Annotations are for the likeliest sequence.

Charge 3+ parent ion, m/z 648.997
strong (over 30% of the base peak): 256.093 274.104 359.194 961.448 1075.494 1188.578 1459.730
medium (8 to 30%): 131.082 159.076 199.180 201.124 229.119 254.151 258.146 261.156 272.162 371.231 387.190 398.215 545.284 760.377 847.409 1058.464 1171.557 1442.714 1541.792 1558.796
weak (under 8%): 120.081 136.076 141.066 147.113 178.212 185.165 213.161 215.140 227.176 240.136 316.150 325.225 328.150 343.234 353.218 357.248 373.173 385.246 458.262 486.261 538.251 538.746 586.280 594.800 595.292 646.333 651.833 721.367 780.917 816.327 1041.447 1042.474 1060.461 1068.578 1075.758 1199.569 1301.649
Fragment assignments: 147.11 -> y1 +K | 261.16 -> y2 +N | 131.08 -> y2^2 | 398.22 -> y3 +H | 545.28 -> y4 +F | 646.33 -> y5 +T | 760.38 -> y6 +N | 847.41 -> y7 +S | 961.45 -> y8 +N | 1075.49 -> y9 +N | 538.25 -> y9^2 | 1188.58 -> y10 +I | 1301.65 -> y11 +L | 1459.73 -> y13 +GT | 1558.80 -> y14 +V | 159.08 -> b2 +AS | 274.10 -> b3 +D | 387.19 -> b4 +I | 486.26 -> b5 +V | 1058.46 -> y9-NH3 | 1171.56 -> y10-NH3 | 586.28 -> y10-NH3^2 | 1442.71 -> y13-NH3 | 721.37 -> y13-H2O^2 | 141.07 -> b2-H2O | 256.09 -> b3-H2O | 359.19 -> a4 | 458.26 -> a5 | 185.17 -> IV-CO internal | 199.18 -> LI-CO internal | 201.12 -> DI-CO internal | 213.16 -> IV internal | 215.14 -> TL internal | 227.18 -> LI internal | 229.12 -> DI internal | 240.14 -> VGT-H2O internal | 254.15 -> GTL-H2O internal | 258.15 -> VGT internal | 272.16 -> GTL internal | 316.15 -> SDI internal | 371.23 -> IVGT internal | 385.25 -> GTLI internal | 120.08 -> immonium F
Likeliest peptide: ASDIVGTLINNSNTFHNK (99%)
PTMs: none; Molecular formula: C83H133N25O29; Monoisotopic mass: 1943.9701 Da; Intensity explained: 90%; Backbone bonds with an ion: 15 of 17; Neutral mass: 1943.969 Da; Stretches of unproven order: A1-S2, G6-T7

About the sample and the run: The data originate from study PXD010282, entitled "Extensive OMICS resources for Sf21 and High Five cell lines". The study's record names Spodoptera frugiperda and Trichoplusia ni. Conditions of this sample: strain: High Five; material: cells; extract: tryptic peptides, high pH reversed-phase prefractionated; method: MaxQuant Andromeda peak list, HCD FTMS. Protein cleavage by trypsin. Note that fragments of known charge are reported as if singly charged.